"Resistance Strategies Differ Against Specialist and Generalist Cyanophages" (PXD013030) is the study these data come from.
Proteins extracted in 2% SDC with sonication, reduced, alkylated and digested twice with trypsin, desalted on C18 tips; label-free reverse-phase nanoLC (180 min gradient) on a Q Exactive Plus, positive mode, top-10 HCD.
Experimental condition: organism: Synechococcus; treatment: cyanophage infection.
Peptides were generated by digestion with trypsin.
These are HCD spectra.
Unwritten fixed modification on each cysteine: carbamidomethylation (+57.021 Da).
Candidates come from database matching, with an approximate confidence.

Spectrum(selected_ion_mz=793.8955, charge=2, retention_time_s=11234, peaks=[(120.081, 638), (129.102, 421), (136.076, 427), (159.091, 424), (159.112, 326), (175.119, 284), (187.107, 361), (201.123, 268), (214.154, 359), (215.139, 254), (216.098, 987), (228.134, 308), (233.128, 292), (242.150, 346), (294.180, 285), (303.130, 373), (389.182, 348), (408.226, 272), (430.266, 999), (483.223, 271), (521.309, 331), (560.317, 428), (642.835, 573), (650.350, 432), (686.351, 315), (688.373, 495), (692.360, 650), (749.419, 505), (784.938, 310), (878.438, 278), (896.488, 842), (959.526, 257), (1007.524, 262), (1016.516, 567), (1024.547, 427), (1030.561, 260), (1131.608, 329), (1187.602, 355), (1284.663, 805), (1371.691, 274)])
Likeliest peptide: TNSPYQFVELNFK (99%)
Mods: none
Error: -0.8 ppm
Explained intensity: 54%
Bonds covered: 10 of 12
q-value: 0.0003
Termini: one end was not made by the enzyme
Order not fixed by the main ion series: T1-N2, F12-K13
Labelled peaks: 294.18 is y2 | 408.23 is y3 | 521.31 is y4 | 650.35 is y5 | 749.42 is y6 | 896.49 is y7 | 1024.55 is y8 | 1187.60 is y9 | 1284.66 is y10 | 642.84 is y10++ | 1371.69 is y11 | 686.35 is y11++ | 216.10 is b2 | 303.13 is b3 | 129.10 is y1-H2O | 1007.52 is y8-NH3 | 228.13 is int LN | 389.18 is int PYQ | 120.08 is immonium F | 136.08 is immonium Y